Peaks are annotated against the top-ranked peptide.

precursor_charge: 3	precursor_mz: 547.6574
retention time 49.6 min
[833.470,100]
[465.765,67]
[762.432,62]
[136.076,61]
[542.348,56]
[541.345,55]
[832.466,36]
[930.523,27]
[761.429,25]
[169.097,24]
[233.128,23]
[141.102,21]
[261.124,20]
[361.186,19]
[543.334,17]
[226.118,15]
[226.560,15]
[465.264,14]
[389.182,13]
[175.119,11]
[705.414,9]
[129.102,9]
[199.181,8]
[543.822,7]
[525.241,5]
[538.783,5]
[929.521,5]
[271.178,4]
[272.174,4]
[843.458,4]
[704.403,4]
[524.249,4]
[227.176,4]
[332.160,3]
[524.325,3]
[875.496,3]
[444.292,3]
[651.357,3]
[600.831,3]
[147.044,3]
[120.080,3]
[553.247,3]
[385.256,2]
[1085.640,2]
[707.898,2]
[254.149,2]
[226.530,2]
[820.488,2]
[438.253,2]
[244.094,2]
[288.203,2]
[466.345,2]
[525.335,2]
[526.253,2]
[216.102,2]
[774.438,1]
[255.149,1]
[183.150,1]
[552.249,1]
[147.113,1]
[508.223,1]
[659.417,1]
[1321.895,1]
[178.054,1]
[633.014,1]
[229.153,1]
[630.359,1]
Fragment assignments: 175.119: y(1), 659.417: y(5), 774.438: y(6), 875.496: y(7), 438.253: y(7)^2, 1085.640: y(9), 600.831: y(10)^2, 651.357: y(11)^2, 707.898: y(12)^2, 227.176: b(2), 199.181: a(2)
Best match: LLLTDPITDKKVER
Confidence in the match: 90%
Close rivals: none
Formula: C73H129N19O23 | Calculated monoisotopic mass: 1639.9509 Da | Matched intensity: 5% | Cleavages seen: 8 of 13 | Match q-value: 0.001 | Protein's organism: Fervidobacterium changbaicum | Observed mass: 1639.950 Da | Residues the ladder does not order: P6-I7, K10-E13
Probable second peptide in the scan: YPAGYPGVIR (2+, m/z 546.79): 261.124: b(2), 288.203: y(2), 332.160: b(3), 389.182: b(4), 444.292: y(4), 541.345: y(5), 552.249: b(5), 761.429: y(7), 832.466: y(8), 929.521: y(9)

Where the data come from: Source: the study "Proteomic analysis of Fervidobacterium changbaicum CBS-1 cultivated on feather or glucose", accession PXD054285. The specimen is from Fervidobacterium changbaicum. Sample details: strain: CBS-1; genome: CP026721. Proteins were cut into peptides with trypsin. Mass spectrometer used: Orbitrap Exploris 480.